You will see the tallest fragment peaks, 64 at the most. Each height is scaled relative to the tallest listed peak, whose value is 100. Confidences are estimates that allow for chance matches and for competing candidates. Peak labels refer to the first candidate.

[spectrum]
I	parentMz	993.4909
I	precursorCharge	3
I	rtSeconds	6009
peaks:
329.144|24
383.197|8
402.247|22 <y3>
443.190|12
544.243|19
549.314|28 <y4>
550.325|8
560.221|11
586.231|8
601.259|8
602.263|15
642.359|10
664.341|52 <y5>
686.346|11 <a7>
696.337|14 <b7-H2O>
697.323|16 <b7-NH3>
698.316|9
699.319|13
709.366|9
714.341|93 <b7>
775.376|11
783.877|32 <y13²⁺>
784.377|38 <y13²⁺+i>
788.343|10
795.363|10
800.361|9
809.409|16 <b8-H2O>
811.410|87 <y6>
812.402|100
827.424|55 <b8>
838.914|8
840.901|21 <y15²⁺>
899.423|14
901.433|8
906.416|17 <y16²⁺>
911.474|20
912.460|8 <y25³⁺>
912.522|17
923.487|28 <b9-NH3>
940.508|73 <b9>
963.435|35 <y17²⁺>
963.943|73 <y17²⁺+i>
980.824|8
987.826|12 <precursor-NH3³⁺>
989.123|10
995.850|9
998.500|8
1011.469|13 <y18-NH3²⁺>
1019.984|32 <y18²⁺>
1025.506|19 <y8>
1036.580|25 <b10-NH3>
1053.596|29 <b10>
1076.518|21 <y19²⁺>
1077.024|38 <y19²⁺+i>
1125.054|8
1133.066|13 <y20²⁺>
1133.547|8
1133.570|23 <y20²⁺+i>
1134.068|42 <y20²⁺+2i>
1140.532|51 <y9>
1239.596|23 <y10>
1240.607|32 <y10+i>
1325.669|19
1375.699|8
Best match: S(+27.99)QVNTGVLLLNMGGPETVDDVFDFLNR
Confidence: tentative, 45%
Other candidates: SQVNT(+27.99)GVLLLNMGGPETVDDVFDFLNR [speculative, 35%]
Protein: Ferrochelatase (BJG266_LOCUS9011, A0A813XHD8) | Precursor neutral mass: 2977.451 Da

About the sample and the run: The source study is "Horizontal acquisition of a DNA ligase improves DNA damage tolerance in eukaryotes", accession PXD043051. Origin (species): Adineta vaga. Experimental condition: material: whole animal soluble protein extract. The protease used was trypsin. The mass spectrometer was timsTOF Pro.